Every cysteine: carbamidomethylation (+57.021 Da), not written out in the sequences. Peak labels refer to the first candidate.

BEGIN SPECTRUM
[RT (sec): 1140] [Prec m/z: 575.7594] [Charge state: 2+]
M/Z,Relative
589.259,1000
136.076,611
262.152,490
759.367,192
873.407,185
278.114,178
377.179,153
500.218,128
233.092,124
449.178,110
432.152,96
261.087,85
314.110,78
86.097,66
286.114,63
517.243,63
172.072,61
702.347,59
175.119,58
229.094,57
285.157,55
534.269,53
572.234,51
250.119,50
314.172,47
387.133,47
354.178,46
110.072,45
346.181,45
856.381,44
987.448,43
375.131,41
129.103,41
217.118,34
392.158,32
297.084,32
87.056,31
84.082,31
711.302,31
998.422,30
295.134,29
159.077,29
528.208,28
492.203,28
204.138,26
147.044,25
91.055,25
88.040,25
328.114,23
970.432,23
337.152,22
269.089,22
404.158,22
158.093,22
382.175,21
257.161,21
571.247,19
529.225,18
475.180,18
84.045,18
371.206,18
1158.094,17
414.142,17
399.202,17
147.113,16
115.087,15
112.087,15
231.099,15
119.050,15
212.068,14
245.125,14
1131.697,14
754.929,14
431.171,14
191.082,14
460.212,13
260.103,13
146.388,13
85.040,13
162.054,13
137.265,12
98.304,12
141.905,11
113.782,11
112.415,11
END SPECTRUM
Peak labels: y5 589.259, Imm-Y 136.076, y2 262.152, y7 759.367, y8 873.407, b2 278.114, y3 377.179, b4 449.178, b4-NH3 432.152, b2-NH3 261.087, Imm-L/I 86.097, int(NNG) 286.114, int(NG) 172.072, y6 702.347, y1 175.119, int(NN) 229.094, int(NGI) 285.157, y5-NH3 572.234, a2 250.119, y8-NH3 856.381, y9 987.448, b3-NH3 375.131, b3 392.158, Imm-N 87.056, y5^2 295.134, y4 492.203, Imm-D 88.040, int(PDD) 328.114, y9-NH3 970.432, y1-NH3 158.093, y5-H2O 571.247, y4-NH3 475.180, int(NNGI) 399.202, Imm-R-NH3 112.087, y2-NH3 245.125, b4-H2O 431.171, b2-H2O 260.103
Ranked matches:
1) YNNGIPDDSR (99%)
Modifications: none | Theoretical neutral mass: 1149.5051 Da | Error: -0.7 ppm | Explained intensity: 74% | Bonds covered: 9 of 9 | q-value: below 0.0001 | Protein match: NADP-dependent oxidoreductase domain-containing protein (FUG_LOCUS144991, A0A2H3GDA2) | Precursor neutral mass: 1149.504 Da

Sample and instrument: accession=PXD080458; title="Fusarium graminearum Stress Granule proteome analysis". Material from Fusarium graminearum was analysed. Protease: trypsin. MS used: Q Exactive.